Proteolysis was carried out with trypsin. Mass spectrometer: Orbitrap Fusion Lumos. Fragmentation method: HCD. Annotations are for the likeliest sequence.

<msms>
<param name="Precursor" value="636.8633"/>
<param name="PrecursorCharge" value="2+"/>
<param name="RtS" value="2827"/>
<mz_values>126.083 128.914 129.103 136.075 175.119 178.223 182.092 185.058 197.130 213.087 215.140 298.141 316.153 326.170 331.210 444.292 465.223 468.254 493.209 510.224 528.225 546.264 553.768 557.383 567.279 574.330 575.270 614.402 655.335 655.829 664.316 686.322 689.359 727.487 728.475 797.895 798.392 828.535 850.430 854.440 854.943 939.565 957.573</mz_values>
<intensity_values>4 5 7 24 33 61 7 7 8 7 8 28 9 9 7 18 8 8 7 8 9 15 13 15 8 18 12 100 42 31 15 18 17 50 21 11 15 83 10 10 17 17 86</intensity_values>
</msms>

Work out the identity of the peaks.
175.119 -> y1+ +R; 331.210 -> y3+ +GV; 444.292 -> y4+ +I; 557.383 -> y5+ +I; 614.402 -> y6+ +G; 727.487 -> y7+ +I; 828.535 -> y8+ +T; 957.573 -> y9+ +E; 316.153 -> b3+ +DSI; 939.565 -> y9-H2O+; 185.058 -> b2-H2O+; 298.141 -> b3-H2O+; 197.130 -> int. TI-H2O; 215.140 -> int. TI

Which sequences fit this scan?
DSIETIGIIGVR
Confidence: 0.99